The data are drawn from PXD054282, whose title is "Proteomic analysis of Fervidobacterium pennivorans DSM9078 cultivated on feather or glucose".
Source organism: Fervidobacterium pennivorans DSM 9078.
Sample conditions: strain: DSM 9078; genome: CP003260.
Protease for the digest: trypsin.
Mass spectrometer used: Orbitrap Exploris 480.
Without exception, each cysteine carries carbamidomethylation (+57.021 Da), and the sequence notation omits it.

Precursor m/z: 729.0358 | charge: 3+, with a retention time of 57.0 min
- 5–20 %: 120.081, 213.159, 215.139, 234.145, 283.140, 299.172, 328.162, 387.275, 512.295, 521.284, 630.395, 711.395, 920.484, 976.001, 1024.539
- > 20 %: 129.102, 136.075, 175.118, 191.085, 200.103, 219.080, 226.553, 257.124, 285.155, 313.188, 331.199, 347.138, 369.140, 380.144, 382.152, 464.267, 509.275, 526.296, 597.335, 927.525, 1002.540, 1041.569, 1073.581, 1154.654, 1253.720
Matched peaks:
y1	175.118
y3	387.275
y5	630.395
y8	927.525
y8++	464.267
y9	1041.569
y9++	521.284
y10	1154.654
y11	1253.720
b2	219.080
b3	347.138
y9-NH3	1024.539
b3-CH4SO	283.140
a2	191.085
Possible peptides:
1) M[+15.9949]AQENGADVVINPAEKDLVR [0.90]
Formula: C91H153N27O33S
Bond coverage: 9 of 19
From protein: Theronine dehydrogenase-like Zn-dependent dehydrogenase (Ferpe_1637, H9UDV2)
Measured neutral mass: 2184.086 Da